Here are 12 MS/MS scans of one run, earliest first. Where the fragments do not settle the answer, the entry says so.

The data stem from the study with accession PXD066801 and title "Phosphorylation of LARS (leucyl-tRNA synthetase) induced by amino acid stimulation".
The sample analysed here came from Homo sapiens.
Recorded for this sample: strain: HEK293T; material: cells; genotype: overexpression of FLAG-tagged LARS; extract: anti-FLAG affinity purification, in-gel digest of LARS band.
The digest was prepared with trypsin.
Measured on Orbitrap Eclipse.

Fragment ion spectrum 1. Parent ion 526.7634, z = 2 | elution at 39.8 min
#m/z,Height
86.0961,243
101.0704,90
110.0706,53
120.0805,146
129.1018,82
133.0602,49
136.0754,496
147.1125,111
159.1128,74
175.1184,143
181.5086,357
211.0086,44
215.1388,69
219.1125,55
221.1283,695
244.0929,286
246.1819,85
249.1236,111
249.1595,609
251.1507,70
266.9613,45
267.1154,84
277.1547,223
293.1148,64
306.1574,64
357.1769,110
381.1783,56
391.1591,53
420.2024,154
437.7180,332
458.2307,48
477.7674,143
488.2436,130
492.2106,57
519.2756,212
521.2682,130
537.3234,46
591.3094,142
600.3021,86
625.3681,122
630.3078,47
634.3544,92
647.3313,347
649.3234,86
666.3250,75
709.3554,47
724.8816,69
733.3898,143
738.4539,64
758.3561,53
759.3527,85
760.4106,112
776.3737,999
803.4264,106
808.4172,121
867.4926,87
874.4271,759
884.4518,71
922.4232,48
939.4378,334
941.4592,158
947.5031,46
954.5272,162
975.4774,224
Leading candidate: LYEQVNMR, confident, 99%
Peak annotations:
y6 776.3737
a2 249.1595
imm Y 136.0754
y5 647.3313
y7 939.4378
imm L/I 86.0961
b2 277.1547
y4 519.2756
y3 420.2024
y1 175.1184
internal-EQV 357.1769
imm Q 101.0704
y6-17 759.3527
y2 306.1574
y6-18 758.3561
y5-17 630.3078

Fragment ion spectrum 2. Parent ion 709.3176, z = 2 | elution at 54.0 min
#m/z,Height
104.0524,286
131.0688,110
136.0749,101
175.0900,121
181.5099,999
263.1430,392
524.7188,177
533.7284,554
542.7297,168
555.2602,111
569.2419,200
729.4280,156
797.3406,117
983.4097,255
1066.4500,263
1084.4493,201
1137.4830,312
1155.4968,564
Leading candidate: SSEHINEGETAML, probable, 90%
Peak annotations:
b11 1155.4968
b10-18^2 533.7284
y2 263.1430
b11-18 1137.4830
imm M 104.0524
b10-18 1066.4500
b9 983.4097
b10 1084.4493
b11-18^2 569.2419
b10^2 542.7297
b7 797.3406

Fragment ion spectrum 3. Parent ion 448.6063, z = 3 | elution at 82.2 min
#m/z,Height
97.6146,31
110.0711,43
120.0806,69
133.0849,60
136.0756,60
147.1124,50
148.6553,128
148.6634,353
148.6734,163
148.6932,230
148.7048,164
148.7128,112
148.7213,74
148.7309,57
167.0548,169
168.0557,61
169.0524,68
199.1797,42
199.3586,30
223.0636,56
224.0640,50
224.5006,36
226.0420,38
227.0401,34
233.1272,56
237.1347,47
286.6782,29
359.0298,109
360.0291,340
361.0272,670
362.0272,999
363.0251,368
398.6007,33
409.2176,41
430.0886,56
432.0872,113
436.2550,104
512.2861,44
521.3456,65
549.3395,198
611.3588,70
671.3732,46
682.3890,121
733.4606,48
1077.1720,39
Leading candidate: PPLGALLAVEHVK, likely, 80%
Peak annotations:
b6 549.3395
y6 682.3890
b5 436.2550
a6 521.3456
y1 147.1124
b8 733.4606
y4 512.2861
imm H 110.0711

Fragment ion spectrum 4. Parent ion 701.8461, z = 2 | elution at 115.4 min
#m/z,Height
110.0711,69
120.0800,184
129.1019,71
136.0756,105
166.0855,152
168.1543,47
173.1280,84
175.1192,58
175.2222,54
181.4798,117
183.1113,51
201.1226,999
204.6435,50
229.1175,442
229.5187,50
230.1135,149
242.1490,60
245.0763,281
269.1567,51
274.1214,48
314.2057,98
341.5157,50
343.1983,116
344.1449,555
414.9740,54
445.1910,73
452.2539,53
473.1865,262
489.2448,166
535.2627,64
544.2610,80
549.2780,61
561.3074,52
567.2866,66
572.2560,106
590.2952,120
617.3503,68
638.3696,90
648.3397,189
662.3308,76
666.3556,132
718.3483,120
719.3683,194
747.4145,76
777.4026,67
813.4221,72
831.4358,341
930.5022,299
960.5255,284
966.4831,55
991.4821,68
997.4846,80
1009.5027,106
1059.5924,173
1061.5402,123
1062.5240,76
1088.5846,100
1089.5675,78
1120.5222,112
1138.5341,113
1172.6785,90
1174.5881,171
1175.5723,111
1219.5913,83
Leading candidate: DLDEVLQTHSVF, confident, 99%
Peak annotations:
a2 201.1226
b3 344.1449
b2 229.1175
y7 831.4358
y8 930.5022
internal-DE 245.0763
b4 473.1865
imm F 120.0800
y4 489.2448
y1 166.0855
internal-QT 230.1135
y5 590.2952
y6 718.3483
internal-LQT 343.1983
b10 1138.5341
b10-18 1120.5222
b5 572.2560
b11-18 1219.5913
a5 544.2610
a4 445.1910
y7-18 813.4221
imm H 110.0711
internal-LQ 242.1490

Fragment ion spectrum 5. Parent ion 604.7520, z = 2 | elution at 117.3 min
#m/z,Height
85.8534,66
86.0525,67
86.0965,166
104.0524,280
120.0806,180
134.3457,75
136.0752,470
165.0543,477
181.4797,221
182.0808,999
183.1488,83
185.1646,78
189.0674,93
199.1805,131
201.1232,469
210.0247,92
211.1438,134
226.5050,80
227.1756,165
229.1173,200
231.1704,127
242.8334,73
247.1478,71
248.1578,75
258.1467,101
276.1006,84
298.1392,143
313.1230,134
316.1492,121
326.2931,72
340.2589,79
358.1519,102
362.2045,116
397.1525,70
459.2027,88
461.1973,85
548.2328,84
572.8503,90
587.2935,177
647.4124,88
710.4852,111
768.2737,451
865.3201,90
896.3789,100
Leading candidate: DLSYC[Carbamidomethyl]LSGMY, likely, 70%
Peak annotations:
y1 182.0808
imm Y 136.0752
a2 201.1232
imm M 104.0524
b2 229.1173
imm L/I 86.0965
b3-18 298.1392
y2 313.1230
b3 316.1492
b8 896.3789
internal-GM 189.0674
b4-18 461.1973
internal-SGM 276.1006

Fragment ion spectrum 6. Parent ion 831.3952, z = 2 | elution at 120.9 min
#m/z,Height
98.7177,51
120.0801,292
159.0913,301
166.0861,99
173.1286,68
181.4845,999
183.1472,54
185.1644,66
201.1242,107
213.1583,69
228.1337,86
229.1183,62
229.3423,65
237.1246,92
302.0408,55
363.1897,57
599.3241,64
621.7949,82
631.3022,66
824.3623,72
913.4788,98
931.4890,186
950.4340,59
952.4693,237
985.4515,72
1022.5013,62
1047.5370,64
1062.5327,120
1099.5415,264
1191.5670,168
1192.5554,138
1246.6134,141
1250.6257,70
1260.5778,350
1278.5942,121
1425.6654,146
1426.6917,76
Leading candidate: DRLSASSLTMESFAF, probable, 90%
Peak annotations:
b12-18 1260.5778
imm F 120.0801
b9 931.4890
b11 1191.5670
b13 1425.6654
b12 1278.5942
b10 1062.5327
y1 166.0861
b9-18 913.4788
y2 237.1246
b12-17^2 631.3022

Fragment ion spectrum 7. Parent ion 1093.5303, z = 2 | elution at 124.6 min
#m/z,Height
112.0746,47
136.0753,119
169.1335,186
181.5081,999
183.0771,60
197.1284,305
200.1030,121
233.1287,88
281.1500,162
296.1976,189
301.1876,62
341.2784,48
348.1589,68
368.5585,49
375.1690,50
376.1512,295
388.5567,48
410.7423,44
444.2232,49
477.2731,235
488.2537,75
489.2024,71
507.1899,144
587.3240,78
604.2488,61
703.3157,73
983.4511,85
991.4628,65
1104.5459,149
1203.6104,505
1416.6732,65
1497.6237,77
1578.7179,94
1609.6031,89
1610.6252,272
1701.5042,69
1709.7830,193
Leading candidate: MDLEKPNYIVPDYMPVVY, probable, 90%
Peak annotations:
b10 1203.6104
internal-PDY 376.1512
y4 477.2731
b14 1709.7830
internal-PVV 296.1976
y2 281.1500
b9 1104.5459
internal-PDYM 507.1899
imm Y 136.0753
y8 983.4511
internal-PNYIV 587.3240
internal-PNYI 488.2537
internal-PDYMPV 703.3157
b4 489.2024
b8 991.4628
internal-PDYMP 604.2488
internal-PNY 375.1690

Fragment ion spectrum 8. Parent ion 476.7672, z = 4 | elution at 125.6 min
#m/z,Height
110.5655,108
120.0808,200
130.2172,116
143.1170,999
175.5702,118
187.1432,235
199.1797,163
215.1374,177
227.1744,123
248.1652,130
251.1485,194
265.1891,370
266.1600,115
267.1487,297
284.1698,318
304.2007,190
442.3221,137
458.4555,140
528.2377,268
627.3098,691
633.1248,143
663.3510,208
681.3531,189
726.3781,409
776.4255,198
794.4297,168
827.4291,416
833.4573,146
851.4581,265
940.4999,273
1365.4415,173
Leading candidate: GILHTIDTILTVVEDHK, probable, 90%
Peak annotations:
a2 143.1170
y5 627.3098
y7 827.4291
y6 726.3781
y2 284.1698
y2-17 267.1487
y8 940.4999
y4 528.2377
b8 851.4581
internal-TI-28 187.1432
internal-LH 251.1485
internal-TI 215.1374
internal-IL-28 199.1797
b8-18 833.4573
internal-IL 227.1744
y2-18 266.1600

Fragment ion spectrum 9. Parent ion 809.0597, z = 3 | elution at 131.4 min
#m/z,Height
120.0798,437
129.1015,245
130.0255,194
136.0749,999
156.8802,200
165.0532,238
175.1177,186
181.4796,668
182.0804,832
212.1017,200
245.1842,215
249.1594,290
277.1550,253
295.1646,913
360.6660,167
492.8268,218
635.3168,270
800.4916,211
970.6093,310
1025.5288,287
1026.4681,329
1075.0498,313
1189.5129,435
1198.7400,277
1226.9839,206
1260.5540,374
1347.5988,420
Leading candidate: MKFDIFEDYASPTTAAQTLLY, probable, 90%
Peak annotations:
imm Y 136.0749
y2 295.1646
y1 182.0804
imm F 120.0798
b9 1189.5129
b11 1347.5988
b10 1260.5540
b8 1026.4681
b5 635.3168
y2-18 277.1550

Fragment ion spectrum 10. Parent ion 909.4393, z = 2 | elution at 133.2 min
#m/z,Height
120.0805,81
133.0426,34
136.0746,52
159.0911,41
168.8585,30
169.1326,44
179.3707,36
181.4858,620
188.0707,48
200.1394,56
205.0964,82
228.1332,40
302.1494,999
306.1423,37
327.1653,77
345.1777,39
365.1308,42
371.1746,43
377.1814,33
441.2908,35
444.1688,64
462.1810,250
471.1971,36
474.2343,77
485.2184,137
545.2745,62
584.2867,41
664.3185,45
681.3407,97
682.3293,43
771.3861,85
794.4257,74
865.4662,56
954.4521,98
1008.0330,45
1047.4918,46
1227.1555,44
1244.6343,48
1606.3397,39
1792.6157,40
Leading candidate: SVSAFAPIC[Carbamidomethyl]NPVLC[Carbamidomethyl]PW, probable, 90%
Peak annotations:
y2 302.1494
y3 462.1810
internal-PIC[Carbamidomethyl]N 485.2184
internal-PIC[Carbamidomethyl]NPV 681.3407
y6 771.3861
y1 205.0964
imm F 120.0805
b4-18 327.1653
b5-18 474.2343
y3-18 444.1688
b6-18 545.2745
b10 1047.4918
internal-PIC[Carbamidomethyl] 371.1746
imm W 159.0911
b4 345.1777
internal-SAF 306.1423
imm C(cam) 133.0426
internal-SAFA 377.1814

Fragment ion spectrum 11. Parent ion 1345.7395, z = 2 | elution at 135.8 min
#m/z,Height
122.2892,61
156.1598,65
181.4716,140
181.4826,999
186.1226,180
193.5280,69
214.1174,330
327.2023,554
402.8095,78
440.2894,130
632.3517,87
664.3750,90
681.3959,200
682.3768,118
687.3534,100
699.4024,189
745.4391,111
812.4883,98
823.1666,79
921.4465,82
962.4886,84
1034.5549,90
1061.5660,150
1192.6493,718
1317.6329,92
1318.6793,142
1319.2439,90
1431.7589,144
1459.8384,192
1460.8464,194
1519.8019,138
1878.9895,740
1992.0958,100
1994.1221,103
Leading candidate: NVLITSALPYVNNVPHLGNIIGC[Carbamidomethyl]VL, probable, 90%
Peak annotations:
y17 1878.9895
y11 1192.6493
b3 327.2023
b2 214.1174
b7-18 681.3959
b7 699.4024
a2 186.1226
y14 1519.8019
b4 440.2894
b7-17 682.3768
b8 812.4883
internal-PHLGNI 632.3517

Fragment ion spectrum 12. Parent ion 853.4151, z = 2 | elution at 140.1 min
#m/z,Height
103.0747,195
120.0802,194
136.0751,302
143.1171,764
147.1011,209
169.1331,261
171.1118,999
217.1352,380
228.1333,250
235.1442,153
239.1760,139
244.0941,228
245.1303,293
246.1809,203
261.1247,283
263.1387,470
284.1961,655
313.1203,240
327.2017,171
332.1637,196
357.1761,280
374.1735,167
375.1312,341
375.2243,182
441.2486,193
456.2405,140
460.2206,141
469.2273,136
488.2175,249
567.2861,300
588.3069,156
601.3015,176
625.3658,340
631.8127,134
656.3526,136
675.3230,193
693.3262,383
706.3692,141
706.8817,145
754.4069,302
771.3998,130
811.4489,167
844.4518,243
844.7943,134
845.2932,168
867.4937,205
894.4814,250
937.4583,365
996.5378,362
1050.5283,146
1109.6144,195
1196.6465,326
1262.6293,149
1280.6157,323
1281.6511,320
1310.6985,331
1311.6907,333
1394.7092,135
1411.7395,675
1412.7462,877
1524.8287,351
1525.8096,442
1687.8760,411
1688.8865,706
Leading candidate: LM[Oxidation]APYTPFLTELMY, probable, 85%
Peak annotations:
b6 693.3262
b8 937.4583
b11 1280.6157
imm Y 136.0751
b2 261.1247
y2 313.1203
b3 332.1637
imm F 120.0802
b6-18 675.3230
b9 1050.5283